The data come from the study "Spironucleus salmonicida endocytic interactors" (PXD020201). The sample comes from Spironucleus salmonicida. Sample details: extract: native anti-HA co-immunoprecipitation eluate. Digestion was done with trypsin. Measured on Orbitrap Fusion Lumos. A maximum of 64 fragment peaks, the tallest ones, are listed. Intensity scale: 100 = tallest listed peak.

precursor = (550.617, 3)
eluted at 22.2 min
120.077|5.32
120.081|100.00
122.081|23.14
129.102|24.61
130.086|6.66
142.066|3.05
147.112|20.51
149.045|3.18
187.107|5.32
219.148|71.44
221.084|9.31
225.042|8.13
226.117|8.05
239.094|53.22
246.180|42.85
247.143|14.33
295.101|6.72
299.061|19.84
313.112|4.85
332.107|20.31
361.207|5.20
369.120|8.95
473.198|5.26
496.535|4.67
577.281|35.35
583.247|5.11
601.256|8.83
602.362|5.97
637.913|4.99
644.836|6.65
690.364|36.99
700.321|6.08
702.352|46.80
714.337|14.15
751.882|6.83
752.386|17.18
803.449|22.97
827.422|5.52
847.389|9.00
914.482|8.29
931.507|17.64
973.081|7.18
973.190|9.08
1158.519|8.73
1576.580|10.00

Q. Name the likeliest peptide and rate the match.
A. FVDDNKQLLSEDVK, very strong, 99%

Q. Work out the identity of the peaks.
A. 147.112 is y1 | 246.180 is y2 | 361.207 is y3 | 577.281 is y5 | 690.364 is y6 | 803.449 is y7 | 931.507 is y8 | 644.836 is y11^2 | 702.352 is y12^2 | 751.882 is y13^2 | 247.143 is b2 | 847.389 is b7 | 129.102 is y1-H2O | 130.086 is y1-NH3 | 914.482 is y8-NH3 | 219.148 is a2 | 332.107 is int. SED | 473.198 is int. DDNK | 120.081 is Imm-F